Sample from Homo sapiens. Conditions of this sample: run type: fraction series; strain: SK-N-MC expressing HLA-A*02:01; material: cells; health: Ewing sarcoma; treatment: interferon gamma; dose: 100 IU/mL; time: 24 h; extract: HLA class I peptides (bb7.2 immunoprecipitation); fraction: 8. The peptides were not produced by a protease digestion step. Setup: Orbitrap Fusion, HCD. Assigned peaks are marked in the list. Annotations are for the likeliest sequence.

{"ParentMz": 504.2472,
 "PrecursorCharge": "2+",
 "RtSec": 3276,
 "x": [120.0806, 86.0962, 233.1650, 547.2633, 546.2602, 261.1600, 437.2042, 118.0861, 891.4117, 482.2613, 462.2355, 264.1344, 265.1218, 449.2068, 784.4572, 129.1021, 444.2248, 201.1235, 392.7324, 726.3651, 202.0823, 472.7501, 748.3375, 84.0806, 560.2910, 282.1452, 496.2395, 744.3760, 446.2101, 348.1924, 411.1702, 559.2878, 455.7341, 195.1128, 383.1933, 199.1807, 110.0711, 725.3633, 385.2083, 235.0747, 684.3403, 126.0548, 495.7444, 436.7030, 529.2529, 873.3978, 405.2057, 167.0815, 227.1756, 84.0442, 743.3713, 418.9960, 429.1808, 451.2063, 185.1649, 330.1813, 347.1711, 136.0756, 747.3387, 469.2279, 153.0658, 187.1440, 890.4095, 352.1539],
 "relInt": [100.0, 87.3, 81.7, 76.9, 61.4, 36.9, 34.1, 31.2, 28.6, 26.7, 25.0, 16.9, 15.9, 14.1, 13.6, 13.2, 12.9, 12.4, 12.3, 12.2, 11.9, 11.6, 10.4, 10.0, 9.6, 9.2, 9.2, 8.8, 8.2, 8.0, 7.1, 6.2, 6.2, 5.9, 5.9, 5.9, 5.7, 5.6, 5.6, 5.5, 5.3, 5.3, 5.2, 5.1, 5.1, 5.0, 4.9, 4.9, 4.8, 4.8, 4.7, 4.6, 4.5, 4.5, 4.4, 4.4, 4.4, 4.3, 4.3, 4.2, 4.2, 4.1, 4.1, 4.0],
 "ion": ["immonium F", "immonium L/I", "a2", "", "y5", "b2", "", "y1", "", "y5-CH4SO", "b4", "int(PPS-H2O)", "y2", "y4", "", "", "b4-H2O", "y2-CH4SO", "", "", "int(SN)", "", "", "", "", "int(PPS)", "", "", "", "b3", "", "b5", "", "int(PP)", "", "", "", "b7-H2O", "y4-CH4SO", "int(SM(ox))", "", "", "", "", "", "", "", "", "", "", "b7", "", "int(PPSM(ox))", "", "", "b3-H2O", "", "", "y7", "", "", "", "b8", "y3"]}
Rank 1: FISNPPSM(ox)V (prob. 99%)
Modified residues: oxidation on M8
Formula: C45H70N10O14S
Calculated mass: 1006.4794 Da
Bond coverage: 7 of 8
From protein: G1/S-specific cyclin-D1 (CCND1, P24385)
Location: 195-203
Taxon: Homo sapiens
Stretches of unproven order: F1-I2